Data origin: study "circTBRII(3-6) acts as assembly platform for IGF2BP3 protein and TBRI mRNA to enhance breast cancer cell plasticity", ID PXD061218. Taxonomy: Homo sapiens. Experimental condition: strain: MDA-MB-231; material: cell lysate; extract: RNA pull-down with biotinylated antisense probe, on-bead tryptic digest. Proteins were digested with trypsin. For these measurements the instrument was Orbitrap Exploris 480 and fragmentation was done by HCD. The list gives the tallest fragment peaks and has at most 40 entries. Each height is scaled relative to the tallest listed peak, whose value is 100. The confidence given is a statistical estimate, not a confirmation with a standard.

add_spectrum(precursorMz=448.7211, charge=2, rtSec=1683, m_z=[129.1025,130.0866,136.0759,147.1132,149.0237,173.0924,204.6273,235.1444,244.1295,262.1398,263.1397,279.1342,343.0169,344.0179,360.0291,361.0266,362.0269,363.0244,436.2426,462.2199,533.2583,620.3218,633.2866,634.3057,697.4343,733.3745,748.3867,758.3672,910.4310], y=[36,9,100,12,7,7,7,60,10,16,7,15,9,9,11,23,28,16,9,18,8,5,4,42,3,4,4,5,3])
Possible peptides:
1. YVTAAEDK | 0.99
Modifications: none; Chemical formula: C39H61N9O15; Calculated mass: 895.4287 Da; Precursor error: -1.2 ppm; Explained intensity: 68%; Bond coverage: 6 of 7; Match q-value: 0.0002; Neutral mass: 895.428 Da
Ion assignments:
mz,ion
147.1132,y1
262.1398,y2
462.2199,y4
533.2583,y5
634.3057,y6
733.3745,y7
263.1397,b2
129.1025,y1-H2O
130.0866,y1-NH3
244.1295,y2-H2O
235.1444,a2
173.0924,internal TA
136.0759,imm(Y)